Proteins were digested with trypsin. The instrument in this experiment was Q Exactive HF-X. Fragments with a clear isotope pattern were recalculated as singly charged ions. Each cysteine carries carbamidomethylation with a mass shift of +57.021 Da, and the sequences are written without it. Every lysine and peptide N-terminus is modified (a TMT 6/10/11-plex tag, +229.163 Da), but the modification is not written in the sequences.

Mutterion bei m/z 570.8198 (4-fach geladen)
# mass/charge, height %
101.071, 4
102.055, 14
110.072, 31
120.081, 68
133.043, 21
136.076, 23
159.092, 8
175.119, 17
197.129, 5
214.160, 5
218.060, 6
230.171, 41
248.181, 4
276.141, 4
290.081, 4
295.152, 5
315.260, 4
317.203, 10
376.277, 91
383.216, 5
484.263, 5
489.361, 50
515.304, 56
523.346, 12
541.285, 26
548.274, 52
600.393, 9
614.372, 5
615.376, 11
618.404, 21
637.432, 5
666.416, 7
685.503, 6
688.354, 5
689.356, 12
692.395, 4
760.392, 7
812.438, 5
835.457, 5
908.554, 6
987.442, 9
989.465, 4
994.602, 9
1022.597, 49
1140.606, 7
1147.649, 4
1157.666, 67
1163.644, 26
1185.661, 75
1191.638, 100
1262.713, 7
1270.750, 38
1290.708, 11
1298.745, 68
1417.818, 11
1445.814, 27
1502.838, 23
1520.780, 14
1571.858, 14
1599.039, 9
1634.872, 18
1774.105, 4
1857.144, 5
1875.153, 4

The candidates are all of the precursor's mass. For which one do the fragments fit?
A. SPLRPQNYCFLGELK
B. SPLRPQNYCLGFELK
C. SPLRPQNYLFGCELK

The answer is C, SPLRPQNYLFGCELK. b and y ions matched in the spectrum: 7 for A, 7 for B and 11 for C.

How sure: 99%
Identified fragments: imm. Q (101.071), imm. E (102.055), imm. F (120.081), imm. C(cam) (133.043), imm. Y (136.076), internal-GC (218.060), intact tag (230.171), internal-CE (290.081), b1 (317.203), y1 (376.277), y2 (489.361), y3-H2O (600.393), y3 (618.404), b4-NH3 (666.416), y5 (835.457), b6 (908.554), a7 (994.602), b7 (1022.597), a8 (1157.666), b8 (1185.661), a9 (1270.750), b9 (1298.745), a10 (1417.818), b10 (1445.814), b11 (1502.838)